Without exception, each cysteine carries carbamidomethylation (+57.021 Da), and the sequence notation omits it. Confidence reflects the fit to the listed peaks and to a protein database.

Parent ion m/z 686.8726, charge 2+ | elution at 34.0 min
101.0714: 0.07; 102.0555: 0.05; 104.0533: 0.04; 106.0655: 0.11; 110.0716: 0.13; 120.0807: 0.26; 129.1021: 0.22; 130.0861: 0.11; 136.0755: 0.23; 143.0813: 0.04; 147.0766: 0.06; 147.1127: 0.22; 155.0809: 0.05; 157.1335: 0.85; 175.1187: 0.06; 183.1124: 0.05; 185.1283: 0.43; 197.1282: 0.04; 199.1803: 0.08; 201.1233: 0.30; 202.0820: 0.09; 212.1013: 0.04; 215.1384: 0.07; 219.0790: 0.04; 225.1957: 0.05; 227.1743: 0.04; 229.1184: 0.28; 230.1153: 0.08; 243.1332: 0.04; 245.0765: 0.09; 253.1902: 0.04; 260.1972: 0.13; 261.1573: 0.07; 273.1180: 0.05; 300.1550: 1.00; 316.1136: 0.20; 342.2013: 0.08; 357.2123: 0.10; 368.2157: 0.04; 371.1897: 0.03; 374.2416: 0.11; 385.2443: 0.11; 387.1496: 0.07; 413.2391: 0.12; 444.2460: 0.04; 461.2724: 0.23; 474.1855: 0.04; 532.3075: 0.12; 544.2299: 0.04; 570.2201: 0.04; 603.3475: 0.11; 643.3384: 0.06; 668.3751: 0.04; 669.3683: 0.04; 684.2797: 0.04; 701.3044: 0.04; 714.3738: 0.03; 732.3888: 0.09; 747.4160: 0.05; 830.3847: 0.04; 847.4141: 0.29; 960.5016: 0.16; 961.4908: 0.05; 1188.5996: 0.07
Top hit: AIDLIDEAASNLK (99%)
Modifications: none
Calculated mass: 1371.7246 Da
Error: +4.4 ppm
Backbone bonds with an ion: 11 of 12
Protein match: Chaperone protein ClpB1 (PF3D7_0816600, Q8IB03)
Measured neutral mass: 1371.731 Da
Peak identities: 102.0555 = Imm-E; 129.1021 = y1-18; 130.0861 = y1-17; 143.0813 = int. AA; 147.1127 = y1; 157.1335 = a2; 185.1283 = b2; 199.1803 = int. LI-28; 201.1233 = int. ID-28; 202.0820 = int. SN; 212.1013 = int. AAS-18; 227.1743 = int. LI; 229.1184 = int. ID; 230.1153 = int. AAS; 245.0765 = int. DE; 260.1972 = y2; 273.1180 = int. ASN; 300.1550 = b3; 316.1136 = int. DEA; 342.2013 = int. IDL; 357.2123 = y3-17; 374.2416 = y3; 385.2443 = a4; 387.1496 = int. DEAA; 413.2391 = b4; 444.2460 = y4-17; 461.2724 = y4; 532.3075 = y5; 603.3475 = y6; 714.3738 = y7-18; 732.3888 = y7; 830.3847 = y8-17; 847.4141 = y8; 960.5016 = y9; 1188.5996 = y11

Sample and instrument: The sample material stems from Plasmodium falciparum 3D7. Experimental condition: genotype: episomal PfRbx1-myc expression; treatment: Myc-Trap immunoprecipitation; extract: anti-Myc immunoprecipitate eluate. The peptides come from proteins digested with trypsin. Fragmentation by HCD; spectra measured on Q Exactive HF.